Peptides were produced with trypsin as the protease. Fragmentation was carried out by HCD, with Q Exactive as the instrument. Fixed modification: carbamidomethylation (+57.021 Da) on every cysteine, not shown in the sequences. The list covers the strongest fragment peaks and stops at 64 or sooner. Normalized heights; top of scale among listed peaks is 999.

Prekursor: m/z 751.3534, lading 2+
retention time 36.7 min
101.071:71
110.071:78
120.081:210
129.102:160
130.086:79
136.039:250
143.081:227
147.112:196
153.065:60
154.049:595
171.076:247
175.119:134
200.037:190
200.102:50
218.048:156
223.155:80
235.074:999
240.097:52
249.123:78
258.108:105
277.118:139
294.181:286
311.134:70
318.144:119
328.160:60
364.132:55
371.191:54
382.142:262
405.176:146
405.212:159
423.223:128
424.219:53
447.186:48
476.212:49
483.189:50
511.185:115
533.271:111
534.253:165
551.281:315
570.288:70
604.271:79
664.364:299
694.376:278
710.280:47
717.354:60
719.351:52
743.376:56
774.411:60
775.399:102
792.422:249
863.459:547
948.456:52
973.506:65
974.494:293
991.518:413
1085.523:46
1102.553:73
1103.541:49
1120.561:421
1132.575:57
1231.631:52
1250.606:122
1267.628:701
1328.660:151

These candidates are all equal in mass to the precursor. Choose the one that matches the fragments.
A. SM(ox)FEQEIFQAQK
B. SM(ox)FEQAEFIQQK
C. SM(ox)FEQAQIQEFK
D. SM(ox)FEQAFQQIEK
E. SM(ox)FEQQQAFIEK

SM(ox)FEQAQIQEFK, choice C. Compare the matched b and y ions: 8 for A, 10 for B, 14 for C, 10 for D and 8 for E.

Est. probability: 99%
Marked peaks: 101.071 is imm Q | 120.081 is imm F | 129.102 is y1-18 | 130.086 is y1-17 | 147.112 is y1 | 171.076 is b2-64 | 200.102 is internal QA | 235.074 is b2 | 240.097 is internal EQ-18 | 249.123 is internal FE-28 | 258.108 is internal EQ | 277.118 is internal FE | 294.181 is y2 | 318.144 is b3-64 | 328.160 is internal QAQ | 364.132 is b3-18 | 371.191 is internal IQE | 382.142 is b3 | 405.176 is internal FEQ | 405.212 is y3-18 | 423.223 is y3 | 447.186 is b4-64 | 476.212 is internal FEQA | 483.189 is a4 | 511.185 is b4 | 533.271 is y4-18 | 534.253 is y4-17 | 551.281 is y4 | 664.364 is y5 | 710.280 is b6 | 719.351 is parent-64(2+) | 774.411 is y6-18 | 775.399 is y6-17 | 792.422 is y6 | 863.459 is y7 | 973.506 is y8-18 | 974.494 is y8-17 | 991.518 is y8 | 1102.553 is y9-18 | 1103.541 is y9-17 | 1120.561 is y9 | 1250.606 is y10-17 | 1267.628 is y10